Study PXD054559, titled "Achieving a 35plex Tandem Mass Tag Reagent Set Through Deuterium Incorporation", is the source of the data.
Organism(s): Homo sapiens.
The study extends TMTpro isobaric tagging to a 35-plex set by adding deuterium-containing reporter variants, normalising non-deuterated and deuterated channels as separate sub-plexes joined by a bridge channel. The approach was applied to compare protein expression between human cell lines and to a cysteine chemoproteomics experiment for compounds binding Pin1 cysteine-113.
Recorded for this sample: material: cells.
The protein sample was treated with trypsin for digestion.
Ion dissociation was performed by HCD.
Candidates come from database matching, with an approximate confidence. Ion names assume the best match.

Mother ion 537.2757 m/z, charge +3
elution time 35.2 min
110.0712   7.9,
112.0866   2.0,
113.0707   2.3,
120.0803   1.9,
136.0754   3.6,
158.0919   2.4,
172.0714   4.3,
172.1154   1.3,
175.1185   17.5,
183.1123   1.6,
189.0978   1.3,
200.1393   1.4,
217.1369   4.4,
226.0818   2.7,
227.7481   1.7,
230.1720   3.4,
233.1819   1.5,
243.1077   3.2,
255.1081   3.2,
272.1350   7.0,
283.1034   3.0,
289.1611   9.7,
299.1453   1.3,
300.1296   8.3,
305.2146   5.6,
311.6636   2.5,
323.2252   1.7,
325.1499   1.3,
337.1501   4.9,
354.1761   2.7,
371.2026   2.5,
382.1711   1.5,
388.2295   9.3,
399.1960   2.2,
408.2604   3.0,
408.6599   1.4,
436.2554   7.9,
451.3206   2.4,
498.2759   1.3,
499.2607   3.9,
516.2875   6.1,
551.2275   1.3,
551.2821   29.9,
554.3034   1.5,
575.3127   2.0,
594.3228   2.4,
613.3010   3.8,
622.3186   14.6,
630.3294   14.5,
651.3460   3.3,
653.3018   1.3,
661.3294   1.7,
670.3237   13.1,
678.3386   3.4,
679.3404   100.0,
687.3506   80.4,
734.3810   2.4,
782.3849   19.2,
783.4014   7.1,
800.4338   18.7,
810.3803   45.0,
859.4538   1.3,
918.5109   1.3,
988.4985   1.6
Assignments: immonium R-17 = 112.0866; y1-17 = 158.0919; internal GN = 172.0714; y1 = 175.1185; internal NQ = 243.1077; y2-17 = 272.1350; y2 = 289.1611; internal GNQ = 300.1296; tag ion = 305.2146; y3-17 = 371.2026; y3 = 388.2295; internal GNQV = 399.1960; a1 = 408.2604; b1 = 436.2554; y4-18 = 498.2759; y4-17 = 499.2607; y4 = 516.2875; b2 = 551.2821; a3 = 594.3228; y5-17 = 613.3010; b3 = 622.3186; y5 = 630.3294; a4 = 651.3460; b4-18 = 661.3294; y6-17 = 670.3237; b4 = 679.3404; y6 = 687.3506; a5 = 782.3849; y7-17 = 783.4014; y7 = 800.4338; b5 = 810.3803; y9 = 988.4985
Best hit: (+304.21)-MDAGMIGNQVNR
Confidence in the match: firm
Elemental formula: C59[13C]7H113N19[15N]2O21S2 | Mass error: +1.0 ppm | Explained intensity: 86% | Bonds covered: 11 of 11 | From protein: N-alpha-acetyltransferase 35, NatC auxiliary subunit (NAA35, Q5VZE5) | Location: 70-81 | Protein's organism: Homo sapiens | Stretches of unproven order: none